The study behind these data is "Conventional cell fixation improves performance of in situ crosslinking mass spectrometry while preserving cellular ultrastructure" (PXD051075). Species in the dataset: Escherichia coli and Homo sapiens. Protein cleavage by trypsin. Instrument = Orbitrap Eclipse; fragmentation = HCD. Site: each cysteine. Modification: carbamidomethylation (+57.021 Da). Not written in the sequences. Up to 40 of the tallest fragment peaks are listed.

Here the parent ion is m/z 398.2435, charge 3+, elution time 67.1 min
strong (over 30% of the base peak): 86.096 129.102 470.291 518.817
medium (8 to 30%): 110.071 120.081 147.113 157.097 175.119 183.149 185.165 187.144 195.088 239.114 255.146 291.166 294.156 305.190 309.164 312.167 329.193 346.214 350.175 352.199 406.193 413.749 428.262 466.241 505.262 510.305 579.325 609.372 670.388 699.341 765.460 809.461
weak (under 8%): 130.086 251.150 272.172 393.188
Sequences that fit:
#1 GVPIRLEVGPR [almost certain, 99%]
Chemical formula: C53H93N17O14; Theoretical neutral mass: 1191.7088 Da; Precursor mass error: -0.1 ppm; Bond coverage: 8 of 10; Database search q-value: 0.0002; From protein: Bifunctional glutamate/proline--tRNA ligase (EPRS1, P07814); Organism: Homo sapiens; Observed mass: 1191.709 Da; Order not shown by the fragments: G1-V2, L6-E7
Marked peaks:
ion	m/z
y9(2+)	518.817
a2	129.102
y8(2+)	470.291
imm. L/I	86.096
y9(3+)	346.214
y1	175.119
y4	428.262
y7(2+)	413.749
y3	329.193
int(PIRLE)	609.372
y6	670.388
b2	157.097
y9-NH3(2+)	510.305
y2-NH3	255.146
y7-NH3	809.461
b7	765.460
y3-NH3	312.167
y2	272.172